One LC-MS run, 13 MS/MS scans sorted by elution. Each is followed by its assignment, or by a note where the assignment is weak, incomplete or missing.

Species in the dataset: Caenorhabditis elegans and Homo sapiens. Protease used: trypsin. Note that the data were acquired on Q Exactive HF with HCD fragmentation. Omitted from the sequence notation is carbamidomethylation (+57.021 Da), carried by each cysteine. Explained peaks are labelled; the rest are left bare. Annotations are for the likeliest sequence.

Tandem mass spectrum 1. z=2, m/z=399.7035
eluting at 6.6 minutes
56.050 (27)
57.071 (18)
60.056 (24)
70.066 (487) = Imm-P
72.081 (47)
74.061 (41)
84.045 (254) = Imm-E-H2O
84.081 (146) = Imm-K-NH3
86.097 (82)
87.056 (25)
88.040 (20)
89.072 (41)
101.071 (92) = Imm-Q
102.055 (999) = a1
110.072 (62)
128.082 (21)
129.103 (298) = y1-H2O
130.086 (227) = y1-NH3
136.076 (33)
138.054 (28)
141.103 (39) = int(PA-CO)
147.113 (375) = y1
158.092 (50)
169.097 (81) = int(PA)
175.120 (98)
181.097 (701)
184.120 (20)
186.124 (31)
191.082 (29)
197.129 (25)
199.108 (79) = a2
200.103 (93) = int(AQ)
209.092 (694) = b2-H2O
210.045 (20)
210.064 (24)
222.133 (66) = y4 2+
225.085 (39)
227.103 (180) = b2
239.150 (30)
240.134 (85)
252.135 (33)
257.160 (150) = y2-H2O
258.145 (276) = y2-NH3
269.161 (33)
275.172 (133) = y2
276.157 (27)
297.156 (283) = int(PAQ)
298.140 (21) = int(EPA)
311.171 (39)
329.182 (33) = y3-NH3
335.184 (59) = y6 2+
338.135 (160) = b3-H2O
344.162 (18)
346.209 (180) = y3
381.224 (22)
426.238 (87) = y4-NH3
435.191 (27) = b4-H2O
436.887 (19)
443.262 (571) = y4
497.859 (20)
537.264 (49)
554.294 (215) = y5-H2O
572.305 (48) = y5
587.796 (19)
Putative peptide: EPEPAQK, confident, 98%
Elemental formula: C34H55N9O13

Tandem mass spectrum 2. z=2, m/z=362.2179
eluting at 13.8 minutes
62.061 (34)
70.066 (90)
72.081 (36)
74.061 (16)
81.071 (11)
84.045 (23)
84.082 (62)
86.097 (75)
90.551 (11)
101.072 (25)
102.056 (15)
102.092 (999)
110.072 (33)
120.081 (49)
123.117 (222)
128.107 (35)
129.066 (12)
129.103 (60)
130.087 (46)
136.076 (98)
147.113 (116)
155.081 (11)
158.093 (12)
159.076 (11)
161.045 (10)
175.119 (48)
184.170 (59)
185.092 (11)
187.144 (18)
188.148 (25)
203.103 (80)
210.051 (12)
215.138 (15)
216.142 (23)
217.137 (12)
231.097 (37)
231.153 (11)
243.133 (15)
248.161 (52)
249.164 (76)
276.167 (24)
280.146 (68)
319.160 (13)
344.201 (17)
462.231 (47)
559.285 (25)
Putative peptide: unknown

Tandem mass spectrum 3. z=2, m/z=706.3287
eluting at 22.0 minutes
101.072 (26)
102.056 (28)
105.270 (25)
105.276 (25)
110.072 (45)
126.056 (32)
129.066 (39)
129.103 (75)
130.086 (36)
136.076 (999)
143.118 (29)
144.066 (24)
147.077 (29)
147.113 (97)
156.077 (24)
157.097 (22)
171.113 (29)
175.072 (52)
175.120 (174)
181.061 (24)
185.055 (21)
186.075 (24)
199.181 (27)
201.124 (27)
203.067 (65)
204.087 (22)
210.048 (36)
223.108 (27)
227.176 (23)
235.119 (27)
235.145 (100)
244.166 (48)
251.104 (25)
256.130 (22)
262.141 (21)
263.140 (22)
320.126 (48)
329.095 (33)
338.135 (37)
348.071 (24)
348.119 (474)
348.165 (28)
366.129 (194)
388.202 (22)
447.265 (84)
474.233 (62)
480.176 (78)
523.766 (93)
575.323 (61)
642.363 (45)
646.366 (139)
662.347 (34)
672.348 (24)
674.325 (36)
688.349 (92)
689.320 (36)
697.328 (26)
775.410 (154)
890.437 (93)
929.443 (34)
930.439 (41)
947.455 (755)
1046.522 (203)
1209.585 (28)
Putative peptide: no reliable match

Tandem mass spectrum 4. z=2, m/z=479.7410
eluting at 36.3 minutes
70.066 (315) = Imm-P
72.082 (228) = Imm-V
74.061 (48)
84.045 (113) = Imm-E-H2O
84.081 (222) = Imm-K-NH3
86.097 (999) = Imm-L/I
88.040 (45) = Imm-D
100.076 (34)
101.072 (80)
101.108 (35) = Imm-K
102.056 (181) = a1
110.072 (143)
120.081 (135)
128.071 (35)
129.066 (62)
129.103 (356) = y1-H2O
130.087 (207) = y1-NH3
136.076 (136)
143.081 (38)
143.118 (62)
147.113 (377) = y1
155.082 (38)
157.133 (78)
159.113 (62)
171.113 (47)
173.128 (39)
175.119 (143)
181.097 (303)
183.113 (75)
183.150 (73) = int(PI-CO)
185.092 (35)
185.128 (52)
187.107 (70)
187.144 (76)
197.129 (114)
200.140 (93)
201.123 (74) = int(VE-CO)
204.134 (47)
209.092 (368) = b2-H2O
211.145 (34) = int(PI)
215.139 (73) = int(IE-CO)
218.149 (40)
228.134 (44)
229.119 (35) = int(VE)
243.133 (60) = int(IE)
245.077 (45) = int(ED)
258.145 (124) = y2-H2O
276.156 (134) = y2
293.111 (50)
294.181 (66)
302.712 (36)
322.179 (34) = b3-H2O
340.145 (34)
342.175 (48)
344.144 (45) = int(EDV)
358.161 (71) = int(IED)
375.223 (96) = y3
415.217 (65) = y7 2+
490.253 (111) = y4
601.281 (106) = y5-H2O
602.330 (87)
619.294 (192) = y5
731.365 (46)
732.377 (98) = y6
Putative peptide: EPIEDVEK, confident, 99%
Elemental formula: C41H67N9O17

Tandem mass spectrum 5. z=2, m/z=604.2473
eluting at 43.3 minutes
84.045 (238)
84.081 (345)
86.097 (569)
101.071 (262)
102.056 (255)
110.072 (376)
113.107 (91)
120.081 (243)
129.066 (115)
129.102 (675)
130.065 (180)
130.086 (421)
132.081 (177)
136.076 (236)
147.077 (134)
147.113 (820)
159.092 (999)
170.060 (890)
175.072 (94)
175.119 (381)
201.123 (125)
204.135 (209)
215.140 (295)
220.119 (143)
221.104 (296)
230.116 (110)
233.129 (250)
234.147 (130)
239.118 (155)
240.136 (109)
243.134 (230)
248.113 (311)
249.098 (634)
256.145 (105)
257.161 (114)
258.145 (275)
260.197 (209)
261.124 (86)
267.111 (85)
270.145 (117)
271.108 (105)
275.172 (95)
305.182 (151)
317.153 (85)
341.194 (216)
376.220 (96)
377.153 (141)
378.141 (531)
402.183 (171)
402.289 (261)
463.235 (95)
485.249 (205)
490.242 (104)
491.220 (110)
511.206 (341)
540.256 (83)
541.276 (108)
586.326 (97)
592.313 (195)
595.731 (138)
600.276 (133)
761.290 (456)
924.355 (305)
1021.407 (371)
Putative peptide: none found

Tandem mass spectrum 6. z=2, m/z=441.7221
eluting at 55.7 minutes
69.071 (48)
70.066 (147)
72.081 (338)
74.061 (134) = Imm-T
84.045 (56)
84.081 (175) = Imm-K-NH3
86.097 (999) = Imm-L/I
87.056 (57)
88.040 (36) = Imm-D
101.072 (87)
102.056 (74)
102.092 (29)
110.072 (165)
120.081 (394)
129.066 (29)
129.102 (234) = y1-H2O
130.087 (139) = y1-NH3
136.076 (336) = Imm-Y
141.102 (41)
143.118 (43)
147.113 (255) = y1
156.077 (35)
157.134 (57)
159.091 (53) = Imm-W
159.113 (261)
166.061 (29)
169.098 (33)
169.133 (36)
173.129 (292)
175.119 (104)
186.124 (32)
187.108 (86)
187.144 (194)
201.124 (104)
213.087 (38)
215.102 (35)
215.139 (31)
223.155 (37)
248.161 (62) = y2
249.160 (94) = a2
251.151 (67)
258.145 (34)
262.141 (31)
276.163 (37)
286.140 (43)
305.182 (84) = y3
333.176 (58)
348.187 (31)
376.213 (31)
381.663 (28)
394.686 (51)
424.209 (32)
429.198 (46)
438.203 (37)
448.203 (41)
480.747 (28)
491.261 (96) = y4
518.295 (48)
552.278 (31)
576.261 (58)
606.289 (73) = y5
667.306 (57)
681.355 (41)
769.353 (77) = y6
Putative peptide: IYDWGTK, confident, 98%
Elemental formula: C42H59N9O12

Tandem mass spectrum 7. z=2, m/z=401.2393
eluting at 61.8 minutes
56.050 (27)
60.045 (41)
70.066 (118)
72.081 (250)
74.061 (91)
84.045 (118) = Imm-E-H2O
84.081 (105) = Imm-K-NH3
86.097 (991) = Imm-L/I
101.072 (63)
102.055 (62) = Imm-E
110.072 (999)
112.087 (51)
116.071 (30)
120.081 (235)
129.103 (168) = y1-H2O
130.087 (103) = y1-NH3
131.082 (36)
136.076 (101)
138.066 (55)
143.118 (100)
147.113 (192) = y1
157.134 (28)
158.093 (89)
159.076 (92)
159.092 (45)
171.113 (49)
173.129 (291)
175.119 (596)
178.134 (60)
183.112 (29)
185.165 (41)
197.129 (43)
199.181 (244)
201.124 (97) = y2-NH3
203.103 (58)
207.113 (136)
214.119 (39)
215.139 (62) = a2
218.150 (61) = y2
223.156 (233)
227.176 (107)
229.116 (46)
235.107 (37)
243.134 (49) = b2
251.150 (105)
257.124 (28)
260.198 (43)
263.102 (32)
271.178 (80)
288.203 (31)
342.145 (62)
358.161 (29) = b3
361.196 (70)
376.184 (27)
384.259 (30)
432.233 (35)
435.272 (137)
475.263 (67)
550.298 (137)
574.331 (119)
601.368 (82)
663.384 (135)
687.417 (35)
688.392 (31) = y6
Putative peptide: IEDILAK, unlikely, 25% / LEDLLAK, unlikely, 25% / LEDILAK, unlikely, 25%
The I/L forms fit the peaks equally well.

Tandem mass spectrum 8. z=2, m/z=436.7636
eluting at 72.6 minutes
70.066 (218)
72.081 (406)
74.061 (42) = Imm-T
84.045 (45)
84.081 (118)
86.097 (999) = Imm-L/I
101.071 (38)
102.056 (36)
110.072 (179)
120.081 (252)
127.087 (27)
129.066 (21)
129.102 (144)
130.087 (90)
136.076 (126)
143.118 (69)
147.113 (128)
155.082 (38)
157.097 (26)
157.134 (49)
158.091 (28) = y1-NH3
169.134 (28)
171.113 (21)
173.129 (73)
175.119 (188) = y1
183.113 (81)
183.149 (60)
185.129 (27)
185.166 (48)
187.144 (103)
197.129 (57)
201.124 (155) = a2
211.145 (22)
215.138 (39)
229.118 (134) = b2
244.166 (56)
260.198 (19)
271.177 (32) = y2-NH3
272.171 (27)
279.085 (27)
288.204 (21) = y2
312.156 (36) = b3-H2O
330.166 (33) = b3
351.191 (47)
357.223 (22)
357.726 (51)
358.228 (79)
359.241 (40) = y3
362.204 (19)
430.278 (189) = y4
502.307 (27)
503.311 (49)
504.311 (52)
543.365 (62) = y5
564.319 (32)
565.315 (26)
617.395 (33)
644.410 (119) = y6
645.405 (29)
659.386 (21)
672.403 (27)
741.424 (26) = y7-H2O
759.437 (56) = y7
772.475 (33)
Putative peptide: LDTIAAIR, confident, 98%
Elemental formula: C38H69N11O12

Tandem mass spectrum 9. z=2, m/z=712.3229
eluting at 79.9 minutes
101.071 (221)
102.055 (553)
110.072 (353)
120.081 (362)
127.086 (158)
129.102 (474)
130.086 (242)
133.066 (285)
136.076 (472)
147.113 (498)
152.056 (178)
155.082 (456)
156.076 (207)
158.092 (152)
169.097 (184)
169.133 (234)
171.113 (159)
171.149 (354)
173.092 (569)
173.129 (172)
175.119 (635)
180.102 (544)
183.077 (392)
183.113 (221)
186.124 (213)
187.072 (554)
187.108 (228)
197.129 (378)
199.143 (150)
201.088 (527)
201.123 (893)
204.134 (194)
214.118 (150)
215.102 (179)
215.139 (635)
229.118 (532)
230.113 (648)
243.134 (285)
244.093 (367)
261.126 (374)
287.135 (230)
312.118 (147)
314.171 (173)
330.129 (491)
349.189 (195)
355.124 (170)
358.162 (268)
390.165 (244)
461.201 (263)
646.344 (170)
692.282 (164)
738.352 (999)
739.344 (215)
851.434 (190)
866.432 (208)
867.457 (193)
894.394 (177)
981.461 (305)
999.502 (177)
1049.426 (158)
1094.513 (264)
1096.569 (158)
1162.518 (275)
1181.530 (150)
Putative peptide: no reliable match

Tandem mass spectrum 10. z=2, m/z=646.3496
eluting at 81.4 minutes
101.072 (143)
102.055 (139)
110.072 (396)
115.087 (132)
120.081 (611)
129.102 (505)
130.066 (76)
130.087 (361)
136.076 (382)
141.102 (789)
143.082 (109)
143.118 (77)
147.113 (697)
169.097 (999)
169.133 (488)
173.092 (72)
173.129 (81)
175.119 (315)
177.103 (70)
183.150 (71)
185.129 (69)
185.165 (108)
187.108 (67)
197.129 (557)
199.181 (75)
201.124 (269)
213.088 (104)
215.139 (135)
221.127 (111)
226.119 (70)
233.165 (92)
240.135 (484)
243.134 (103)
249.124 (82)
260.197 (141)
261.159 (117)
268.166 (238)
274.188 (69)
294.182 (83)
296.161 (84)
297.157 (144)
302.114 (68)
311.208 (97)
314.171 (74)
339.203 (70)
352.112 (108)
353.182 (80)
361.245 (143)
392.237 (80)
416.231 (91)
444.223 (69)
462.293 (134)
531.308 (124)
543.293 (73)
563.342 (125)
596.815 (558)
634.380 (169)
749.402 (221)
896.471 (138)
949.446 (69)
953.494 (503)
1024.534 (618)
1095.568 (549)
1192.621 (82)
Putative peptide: no peptide assigned

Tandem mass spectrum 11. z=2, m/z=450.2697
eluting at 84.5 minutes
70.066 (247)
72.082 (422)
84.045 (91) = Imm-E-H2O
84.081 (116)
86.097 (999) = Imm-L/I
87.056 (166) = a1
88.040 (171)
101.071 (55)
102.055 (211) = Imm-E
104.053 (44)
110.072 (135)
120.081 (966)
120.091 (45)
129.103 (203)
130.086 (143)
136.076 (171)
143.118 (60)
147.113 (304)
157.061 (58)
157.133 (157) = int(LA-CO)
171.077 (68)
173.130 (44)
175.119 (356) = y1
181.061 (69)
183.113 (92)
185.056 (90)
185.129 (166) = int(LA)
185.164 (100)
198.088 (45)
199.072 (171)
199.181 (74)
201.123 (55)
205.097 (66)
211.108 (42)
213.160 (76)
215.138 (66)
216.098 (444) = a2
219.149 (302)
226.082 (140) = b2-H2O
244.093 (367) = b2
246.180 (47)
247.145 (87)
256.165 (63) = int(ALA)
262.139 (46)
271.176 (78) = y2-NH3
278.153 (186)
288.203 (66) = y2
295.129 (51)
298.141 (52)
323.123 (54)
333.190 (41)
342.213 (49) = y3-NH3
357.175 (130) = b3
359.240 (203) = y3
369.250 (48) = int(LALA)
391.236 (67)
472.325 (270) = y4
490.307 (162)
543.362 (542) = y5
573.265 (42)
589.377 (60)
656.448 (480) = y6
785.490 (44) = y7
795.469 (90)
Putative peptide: NELALAIR, confident, 98%
Elemental formula: C39H70N12O12

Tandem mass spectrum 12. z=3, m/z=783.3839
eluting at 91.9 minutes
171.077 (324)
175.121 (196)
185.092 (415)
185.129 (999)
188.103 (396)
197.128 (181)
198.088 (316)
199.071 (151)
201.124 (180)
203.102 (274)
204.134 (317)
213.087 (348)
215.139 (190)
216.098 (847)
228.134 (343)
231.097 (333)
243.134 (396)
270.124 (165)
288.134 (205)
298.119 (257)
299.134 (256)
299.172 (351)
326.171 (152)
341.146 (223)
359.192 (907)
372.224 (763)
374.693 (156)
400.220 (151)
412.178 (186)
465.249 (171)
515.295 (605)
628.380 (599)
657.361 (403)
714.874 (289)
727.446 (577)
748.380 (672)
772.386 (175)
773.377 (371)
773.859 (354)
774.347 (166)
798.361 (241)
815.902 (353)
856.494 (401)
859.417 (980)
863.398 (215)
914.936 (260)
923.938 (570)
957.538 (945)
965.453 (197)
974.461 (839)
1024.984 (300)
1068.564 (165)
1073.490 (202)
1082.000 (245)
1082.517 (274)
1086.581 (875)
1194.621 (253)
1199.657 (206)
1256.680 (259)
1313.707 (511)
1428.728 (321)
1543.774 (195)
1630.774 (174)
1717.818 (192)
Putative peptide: not identified

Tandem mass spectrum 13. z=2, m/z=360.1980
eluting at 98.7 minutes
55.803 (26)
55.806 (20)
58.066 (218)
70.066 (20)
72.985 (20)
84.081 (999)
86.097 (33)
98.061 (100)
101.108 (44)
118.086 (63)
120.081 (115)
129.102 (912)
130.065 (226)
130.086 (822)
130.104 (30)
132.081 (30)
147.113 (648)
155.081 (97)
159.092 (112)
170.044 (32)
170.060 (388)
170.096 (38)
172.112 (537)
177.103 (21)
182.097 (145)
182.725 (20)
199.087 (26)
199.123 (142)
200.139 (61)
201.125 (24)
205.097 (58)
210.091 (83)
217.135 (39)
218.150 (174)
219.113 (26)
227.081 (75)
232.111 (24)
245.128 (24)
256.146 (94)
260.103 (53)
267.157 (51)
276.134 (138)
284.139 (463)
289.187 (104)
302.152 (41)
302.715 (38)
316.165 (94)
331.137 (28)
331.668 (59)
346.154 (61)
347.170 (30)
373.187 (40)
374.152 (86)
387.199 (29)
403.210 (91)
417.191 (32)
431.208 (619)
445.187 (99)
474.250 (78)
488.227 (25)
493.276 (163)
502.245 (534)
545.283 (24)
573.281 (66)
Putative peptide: none found